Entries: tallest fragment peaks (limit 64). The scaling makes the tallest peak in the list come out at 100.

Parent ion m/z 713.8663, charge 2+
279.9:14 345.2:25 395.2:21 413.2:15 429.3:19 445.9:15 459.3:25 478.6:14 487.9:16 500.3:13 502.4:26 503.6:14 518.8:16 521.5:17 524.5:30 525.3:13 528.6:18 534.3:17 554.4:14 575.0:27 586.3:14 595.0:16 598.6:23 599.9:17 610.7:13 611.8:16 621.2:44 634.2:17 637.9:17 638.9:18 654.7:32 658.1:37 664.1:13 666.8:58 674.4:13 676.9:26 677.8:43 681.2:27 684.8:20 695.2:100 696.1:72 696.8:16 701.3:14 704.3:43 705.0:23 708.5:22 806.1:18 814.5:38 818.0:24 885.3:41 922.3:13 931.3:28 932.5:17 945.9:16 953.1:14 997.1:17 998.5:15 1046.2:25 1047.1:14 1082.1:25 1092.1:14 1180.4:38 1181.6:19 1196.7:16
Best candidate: VM[+15.9949]EETLSYLLGR (prob. 35%)
Measured neutral mass: 1425.718 Da
Peak identities: 345.2 (y3); 621.2 (y5); 701.3 (b6-18); 705.0 (parent-18^2); 708.5 (y6); 806.1 (b7); 922.3 (y8); 1180.4 (y10); 1181.6 (y10 isotope)

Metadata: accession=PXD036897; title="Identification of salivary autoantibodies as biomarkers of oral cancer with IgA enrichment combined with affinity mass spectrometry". The sample derives from Homo sapiens. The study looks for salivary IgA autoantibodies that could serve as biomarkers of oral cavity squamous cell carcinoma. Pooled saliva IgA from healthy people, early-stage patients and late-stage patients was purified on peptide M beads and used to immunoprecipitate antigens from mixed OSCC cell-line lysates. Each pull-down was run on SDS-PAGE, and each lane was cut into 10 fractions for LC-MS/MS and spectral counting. Experimental condition: run type: fraction series; strain: OECM-1 and SCC4 cell lysate (mixed); material: antigens immunoprecipitated with salivary IgA; treatment: pull-down with pooled salivary IgA (peptide M beads); extract: SDS-PAGE in-gel tryptic digest; fraction: gel slice 07. Enzyme used for proteolysis: trypsin. Instrument used: LTQ Orbitrap XL. Fragmentation used: CID. Fragment m/z values are accurate only to about 0.5.